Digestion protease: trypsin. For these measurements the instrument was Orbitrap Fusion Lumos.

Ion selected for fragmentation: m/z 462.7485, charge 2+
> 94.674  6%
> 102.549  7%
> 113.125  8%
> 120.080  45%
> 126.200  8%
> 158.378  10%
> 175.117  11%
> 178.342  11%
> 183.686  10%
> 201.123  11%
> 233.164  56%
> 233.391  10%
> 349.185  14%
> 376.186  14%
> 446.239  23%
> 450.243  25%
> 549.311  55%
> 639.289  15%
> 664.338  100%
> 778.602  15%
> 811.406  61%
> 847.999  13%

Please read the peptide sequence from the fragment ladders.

A neutral mass of 923.482 Da follows from the precursor at m/z 462.7485 with charge 2+.

y series, C-terminal end first, starting from the mass of water plus a proton (19.018):
y1 175.117: +156.099 = R
y3 450.243: +275.126 = a mass that would fit F + Q, or K + M(+15.99)
y4 549.311: +99.068 = V
y5 664.338: +115.027 = D
y6 811.406: +147.068 = F
MH+ - last y ion: 113.08 = L/I

That gives LFDV(275.126 Da)R; these steps do not settle the rest. L stands for leucine or isoleucine, which have the same mass.

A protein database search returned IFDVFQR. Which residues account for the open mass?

FQ weighs 275.127, for the gap of 275.126.
The peptide's calculated mass is 923.487 Da.

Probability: 99%
Fragment ions:
120.080 imm. F
175.117 y1
233.164 a2
376.186 b3
450.243 y3
549.311 y4
664.338 y5
811.406 y6